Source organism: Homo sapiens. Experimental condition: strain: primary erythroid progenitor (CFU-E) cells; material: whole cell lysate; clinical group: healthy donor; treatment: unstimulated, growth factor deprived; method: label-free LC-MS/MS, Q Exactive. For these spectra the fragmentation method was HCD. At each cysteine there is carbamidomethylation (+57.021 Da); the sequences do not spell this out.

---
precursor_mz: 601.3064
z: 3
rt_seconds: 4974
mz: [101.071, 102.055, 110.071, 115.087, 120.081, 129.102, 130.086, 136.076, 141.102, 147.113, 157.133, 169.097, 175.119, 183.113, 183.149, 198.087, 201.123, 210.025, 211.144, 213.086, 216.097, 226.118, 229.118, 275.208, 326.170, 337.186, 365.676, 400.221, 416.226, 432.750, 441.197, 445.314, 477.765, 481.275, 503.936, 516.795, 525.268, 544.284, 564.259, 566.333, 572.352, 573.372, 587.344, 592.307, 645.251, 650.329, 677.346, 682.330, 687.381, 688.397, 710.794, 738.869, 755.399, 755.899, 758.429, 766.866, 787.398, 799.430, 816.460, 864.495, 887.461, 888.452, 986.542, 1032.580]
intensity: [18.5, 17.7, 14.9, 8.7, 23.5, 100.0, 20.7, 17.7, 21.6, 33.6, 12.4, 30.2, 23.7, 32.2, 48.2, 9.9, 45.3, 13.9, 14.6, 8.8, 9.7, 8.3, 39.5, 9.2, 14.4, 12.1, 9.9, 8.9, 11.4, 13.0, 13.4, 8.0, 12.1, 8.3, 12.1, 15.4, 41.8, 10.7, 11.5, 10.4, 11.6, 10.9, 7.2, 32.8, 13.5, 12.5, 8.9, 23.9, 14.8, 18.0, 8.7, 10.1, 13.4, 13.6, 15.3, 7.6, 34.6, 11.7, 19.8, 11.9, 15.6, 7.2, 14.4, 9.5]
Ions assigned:
101.071  immonium Q
129.102  y1-H2O
130.086  y1-NH3
147.113  y1
201.123  a2
229.118  b2
275.208  y2
326.170  b3
400.221  y7-NH3^2
441.197  internal DPID
445.314  y4
525.268  y14^3
573.372  y5
645.251  internal PIDDM[+15.9949]G
650.329  y12-CH4SO^2
682.330  y12^2
688.397  y6
738.869  y13^2
755.399  y14-CH4SO^2
755.899  y14-CH4SO^2+i
787.398  y14^2
799.430  y7-NH3
816.460  y7
Proposed sequence: LDPIDDM[+15.9949]GIQDQGLKK 0.99
Modifications: oxidation on M7
Formula: C76H128N20O28S
Intensity explained: 47%
Bond coverage: 9 of 15
Source protein: Exosome RNA helicase MTR4 (MTREX, P42285)
Residues: 777-792
Residues the ladder does not order: L1-D2, D5-I9, G13-L14